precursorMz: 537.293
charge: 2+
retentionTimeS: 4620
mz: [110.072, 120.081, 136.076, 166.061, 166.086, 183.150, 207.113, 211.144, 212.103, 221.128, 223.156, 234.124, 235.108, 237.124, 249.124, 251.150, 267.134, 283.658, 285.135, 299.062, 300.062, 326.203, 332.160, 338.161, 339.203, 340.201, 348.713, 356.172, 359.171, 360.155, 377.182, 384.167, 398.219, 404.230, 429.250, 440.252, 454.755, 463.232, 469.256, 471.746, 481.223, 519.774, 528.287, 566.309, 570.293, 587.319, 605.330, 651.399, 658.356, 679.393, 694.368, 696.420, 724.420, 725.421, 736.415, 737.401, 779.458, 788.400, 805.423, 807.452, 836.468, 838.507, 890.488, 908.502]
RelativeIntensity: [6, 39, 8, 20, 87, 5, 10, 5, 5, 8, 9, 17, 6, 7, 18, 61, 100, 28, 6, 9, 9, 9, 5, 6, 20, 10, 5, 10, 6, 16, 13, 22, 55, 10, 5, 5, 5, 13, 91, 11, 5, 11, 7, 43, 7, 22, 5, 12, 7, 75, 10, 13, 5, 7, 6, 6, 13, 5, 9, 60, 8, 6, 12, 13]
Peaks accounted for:
166.09 y1
267.13 y2
605.33 y5
251.15 b2
398.22 b3
469.26 b4
566.31 b5
283.66 b5^2
679.39 b6
340.20 b6^2
807.45 b7
404.23 b7^2
908.50 b8
454.76 b8^2
249.12 y2-18
377.18 y3-18
587.32 y5-18
658.36 y6-18
805.42 y7-18
471.75 y8-18^2
890.49 b8-18
223.16 a2
651.40 a6
779.46 a7
528.29 precursor-18^2
183.15 int PL-28
211.14 int PL
285.14 int HF
339.20 int PLQ
356.17 int HFA
429.25 int FAPL
440.25 int PLQT
110.07 imm. H
120.08 imm. F
Peptide call: IHFAPLQTF - 99%
Mods: none
Formula: C53H76N12O12
Calculated mass: 1072.5706 Da
Matched intensity: 76%
Bonds covered: 7 of 8
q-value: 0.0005
Protein match: Short/branched chain specific acyl-CoA dehydrogenase, mitochondrial (ACADSB, P45954)
Protein positions: 49-57
Measured neutral mass: 1072.571 Da
Order not fixed by the main ion series: I1-H2

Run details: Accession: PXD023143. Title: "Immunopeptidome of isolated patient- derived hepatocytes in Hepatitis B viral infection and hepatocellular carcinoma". This one is from Homo sapiens. Recorded for this sample: extract: HLA-I bound peptides (immunoprecipitation). These peptides were analyzed without prior protease digestion. The fragmentation method was HCD, and the measurements were made on Orbitrap Fusion Lumos.